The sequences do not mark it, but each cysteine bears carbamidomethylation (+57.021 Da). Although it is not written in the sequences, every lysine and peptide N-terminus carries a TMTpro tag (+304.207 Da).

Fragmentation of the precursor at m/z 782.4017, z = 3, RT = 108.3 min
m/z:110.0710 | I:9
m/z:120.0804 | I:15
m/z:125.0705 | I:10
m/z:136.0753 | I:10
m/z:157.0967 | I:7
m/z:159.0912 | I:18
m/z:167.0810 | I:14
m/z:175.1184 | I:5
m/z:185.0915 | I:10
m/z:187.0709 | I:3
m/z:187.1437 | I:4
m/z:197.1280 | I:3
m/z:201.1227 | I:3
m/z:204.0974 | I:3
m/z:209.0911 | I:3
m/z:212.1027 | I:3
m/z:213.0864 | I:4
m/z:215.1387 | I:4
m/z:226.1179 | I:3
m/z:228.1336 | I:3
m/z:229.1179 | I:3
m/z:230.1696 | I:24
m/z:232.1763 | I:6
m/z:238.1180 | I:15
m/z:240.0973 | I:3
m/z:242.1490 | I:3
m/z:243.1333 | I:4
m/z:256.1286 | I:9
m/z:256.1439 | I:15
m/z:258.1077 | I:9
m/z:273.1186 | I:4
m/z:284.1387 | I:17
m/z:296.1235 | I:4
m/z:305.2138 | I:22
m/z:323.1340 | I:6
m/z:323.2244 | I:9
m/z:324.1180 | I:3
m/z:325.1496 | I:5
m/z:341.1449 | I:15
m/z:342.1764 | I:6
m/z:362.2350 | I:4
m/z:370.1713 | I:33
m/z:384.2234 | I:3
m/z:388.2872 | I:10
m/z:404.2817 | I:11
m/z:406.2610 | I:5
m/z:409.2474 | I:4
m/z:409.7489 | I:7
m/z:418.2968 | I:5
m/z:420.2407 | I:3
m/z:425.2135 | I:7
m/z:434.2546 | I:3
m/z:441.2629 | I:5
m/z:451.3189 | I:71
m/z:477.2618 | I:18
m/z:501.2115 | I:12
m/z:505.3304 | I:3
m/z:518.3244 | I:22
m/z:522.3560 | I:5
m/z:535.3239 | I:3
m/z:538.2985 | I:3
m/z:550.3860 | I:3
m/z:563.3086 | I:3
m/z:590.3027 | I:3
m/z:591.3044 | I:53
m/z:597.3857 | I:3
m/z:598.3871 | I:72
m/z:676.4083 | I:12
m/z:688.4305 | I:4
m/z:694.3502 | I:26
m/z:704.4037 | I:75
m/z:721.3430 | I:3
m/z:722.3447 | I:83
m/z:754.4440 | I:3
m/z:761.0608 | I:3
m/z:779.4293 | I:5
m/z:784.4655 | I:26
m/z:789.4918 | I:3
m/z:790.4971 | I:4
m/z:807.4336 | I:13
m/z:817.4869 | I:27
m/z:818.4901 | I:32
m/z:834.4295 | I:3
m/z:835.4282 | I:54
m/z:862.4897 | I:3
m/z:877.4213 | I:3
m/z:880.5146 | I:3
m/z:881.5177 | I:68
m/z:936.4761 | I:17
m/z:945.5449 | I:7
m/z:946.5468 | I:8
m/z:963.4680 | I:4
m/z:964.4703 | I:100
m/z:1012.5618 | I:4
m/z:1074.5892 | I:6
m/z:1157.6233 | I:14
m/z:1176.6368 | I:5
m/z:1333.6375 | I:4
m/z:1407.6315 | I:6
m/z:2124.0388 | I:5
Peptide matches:
- GDNMLEPSANMPWFK 99%
Modifications: only the fixed ones
Error: -0.4 ppm
Cleavages seen: 11 of 14
Protein match: Elongation factor 1-alpha 1 (Eef1a1, P10126)
Residues: 198-212
Precursor neutral mass: 2344.183 Da
Residues the ladder does not order: P7-N10
Peak assignments: 451.32 -> y1 | 598.39 -> y2 | 784.47 -> y3 | 881.52 -> y4 | 441.26 -> y4^2 | 1012.56 -> y5 | 362.24 -> b1 | 477.26 -> b2 | 591.30 -> b3 | 722.34 -> b4 | 835.43 -> b5 | 964.47 -> b6 | 1333.64 -> b10 | 384.22 -> y3-17^2 | 563.31 -> a3 | 694.35 -> a4 | 807.43 -> a5 | 936.48 -> a6 | 157.10 -> int(PS-28) | 167.08 -> int(PS-18) | 185.09 -> int(PS) | 215.14 -> int(LE-28) | 238.12 -> int(PSA-18) | 243.13 -> int(LE) | 256.13 -> int(PSA) | 256.14 -> int(PW-28) | 273.12 -> int(SAN) | 284.14 -> int(PW) | 370.17 -> int(PSAN) | 501.21 -> int(PSANM) | 120.08 -> immonium F | 159.09 -> immonium W | 305.21 -> cleaved tag

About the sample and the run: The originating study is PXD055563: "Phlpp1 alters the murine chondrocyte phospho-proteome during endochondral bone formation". Derived from Mus musculus. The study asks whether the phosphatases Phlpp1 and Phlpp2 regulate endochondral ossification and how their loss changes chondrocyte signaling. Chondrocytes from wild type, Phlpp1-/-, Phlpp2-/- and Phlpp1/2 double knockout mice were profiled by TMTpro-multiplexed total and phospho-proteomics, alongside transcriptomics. Sample conditions: material: chondrocytes; extract: total protein (unenriched); fraction: 10. The digest was prepared with trypsin. Data acquired on Orbitrap Fusion Lumos.